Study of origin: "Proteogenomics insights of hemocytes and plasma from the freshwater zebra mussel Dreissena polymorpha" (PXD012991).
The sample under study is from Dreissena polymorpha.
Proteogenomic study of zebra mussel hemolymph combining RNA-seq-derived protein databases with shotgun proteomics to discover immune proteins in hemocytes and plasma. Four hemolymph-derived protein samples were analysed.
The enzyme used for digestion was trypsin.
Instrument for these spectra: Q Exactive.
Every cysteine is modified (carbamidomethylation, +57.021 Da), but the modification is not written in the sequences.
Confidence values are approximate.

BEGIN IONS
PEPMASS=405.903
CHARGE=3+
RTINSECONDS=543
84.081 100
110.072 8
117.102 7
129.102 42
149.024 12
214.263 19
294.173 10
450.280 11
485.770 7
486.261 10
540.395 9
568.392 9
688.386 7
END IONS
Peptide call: KVQTATHFRK, strong
Modified residues: none
Calculated mass: 1214.6884 Da
Intensity explained: 78%
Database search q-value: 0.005
From protein: vesicle-fusing ATPase (DPMN_176516, A0A9D4E720)
Protein positions: 349-358
Order not shown by the fragments: K1-A5, F8-K10
Fragment matches: 450.280 (y3), 294.173 (y4 2+), 688.386 (y5), 129.102 (y1-H2O), 485.770 (y8-H2O 2+), 486.261 (y8-NH3 2+), 84.081 (imm. K-NH3), 110.072 (imm. H)